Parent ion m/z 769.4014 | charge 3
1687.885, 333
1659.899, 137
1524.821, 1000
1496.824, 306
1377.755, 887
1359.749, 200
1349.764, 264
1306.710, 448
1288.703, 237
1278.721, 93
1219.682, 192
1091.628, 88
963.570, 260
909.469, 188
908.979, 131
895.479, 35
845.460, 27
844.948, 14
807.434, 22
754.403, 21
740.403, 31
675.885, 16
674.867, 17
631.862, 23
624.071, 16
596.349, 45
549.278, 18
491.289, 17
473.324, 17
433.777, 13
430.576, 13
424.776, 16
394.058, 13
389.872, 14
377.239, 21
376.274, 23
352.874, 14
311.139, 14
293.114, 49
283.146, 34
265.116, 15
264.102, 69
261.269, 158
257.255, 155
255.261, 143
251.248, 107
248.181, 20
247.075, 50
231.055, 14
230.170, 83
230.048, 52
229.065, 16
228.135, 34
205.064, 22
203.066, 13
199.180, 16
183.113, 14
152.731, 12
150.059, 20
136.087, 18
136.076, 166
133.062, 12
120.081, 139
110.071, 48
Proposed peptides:
1. [TMT6plex]-FNK[TMT6plex]DQQSAFYEILNM, 99%
Modifications: a TMT 6/10/11-plex tag on the N-terminus and a TMT 6/10/11-plex tag on K3
Chemical formula: C99[13C]8H162N22[15N]2O30S
Precursor mass error: +0.2 ppm
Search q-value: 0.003
From protein: Immunoglobulin G-binding protein A (spa, P38507)
Order taken from the database: none
Marked peaks:
150.06,y1
264.10,y2
377.24,b1
491.29,b2
424.78,b3^2
963.57,b4
1091.63,b5
1219.68,b6
1306.71,b7
1377.76,b8
1524.82,b9
1687.89,b10
908.98,b11^2
247.08,y2-17
1288.70,b7-18
1359.75,b8-18
754.40,b9-17^2
1278.72,a7
1349.76,a8
1496.82,a9
1659.90,a10
228.14,int(LN)
283.15,int(FY-28)
293.11,int(YE)
311.14,int(FY)
120.08,immonium F
136.08,immonium Y
230.17,cleaved tag

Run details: Origin (species): Mus musculus. The sample: material: small intestinal organoids. For digestion, trypsin was used. Spectrometer: Orbitrap Exploris 480.